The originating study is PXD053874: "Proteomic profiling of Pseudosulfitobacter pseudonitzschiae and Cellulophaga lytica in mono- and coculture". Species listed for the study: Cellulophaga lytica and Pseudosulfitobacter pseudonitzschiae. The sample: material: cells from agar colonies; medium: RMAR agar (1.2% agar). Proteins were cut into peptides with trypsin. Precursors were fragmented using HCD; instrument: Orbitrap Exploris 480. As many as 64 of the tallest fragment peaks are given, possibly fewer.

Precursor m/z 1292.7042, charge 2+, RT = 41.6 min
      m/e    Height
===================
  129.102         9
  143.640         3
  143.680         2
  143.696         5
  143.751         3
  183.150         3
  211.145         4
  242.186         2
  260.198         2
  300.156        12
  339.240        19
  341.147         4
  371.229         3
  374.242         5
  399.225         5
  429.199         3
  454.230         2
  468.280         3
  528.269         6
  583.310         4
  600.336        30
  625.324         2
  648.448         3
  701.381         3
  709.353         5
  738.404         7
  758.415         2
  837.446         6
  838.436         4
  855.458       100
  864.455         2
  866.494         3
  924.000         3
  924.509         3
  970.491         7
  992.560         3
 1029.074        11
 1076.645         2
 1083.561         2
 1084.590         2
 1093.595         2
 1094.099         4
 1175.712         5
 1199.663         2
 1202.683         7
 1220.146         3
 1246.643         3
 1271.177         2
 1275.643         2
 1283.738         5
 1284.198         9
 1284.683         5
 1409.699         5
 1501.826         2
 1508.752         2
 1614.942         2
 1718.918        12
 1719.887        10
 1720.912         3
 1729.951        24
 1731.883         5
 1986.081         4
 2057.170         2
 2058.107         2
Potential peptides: {"GELVEPIKPIVYYLDPGTPENLK": "99%"}
Share of listed intensity explained: 82%
Protein's organism: Cellulophaga lytica
Residues the ladder does not order: G1-E2, P9-I10, P19-E20, L22-K23
Peak annotations: 855.458 y8, 600.336 y5, 1729.951 b15, 339.240 internal-PIK, 1718.918 y15, 300.156 b3, 1029.074 y18^2, 129.102 y1-18, 1284.198 precursor-17^2, 970.491 y9, 738.404 b7, 528.269 b5, 837.446 y8-18, 399.225 b4, 1175.712 b11, 374.242 y3, 1409.699 y12, 838.436 y8-17, 211.145 internal-PI, 583.310 y5-17, 1094.099 y19^2 M+1, 341.147 internal-PEN, 924.509 y16^2 M+1, 648.448 internal-PIKPIV, 701.381 y6, 866.494 b8, 1246.643 y11, 371.229 a4, 924.000 y16^2, 183.150 internal-PI-28, 468.280 internal-EPIK, 1083.561 y10, 1199.663 y21^2, 454.230 internal-PENL, 1084.590 y19-18^2, 625.324 b6, 1501.826 b13, 1508.752 y13, 2057.170 y18, 260.198 y2, 1093.595 y19^2, 758.415 y7, 1614.942 b14, 242.186 y2-18, 1076.645 b10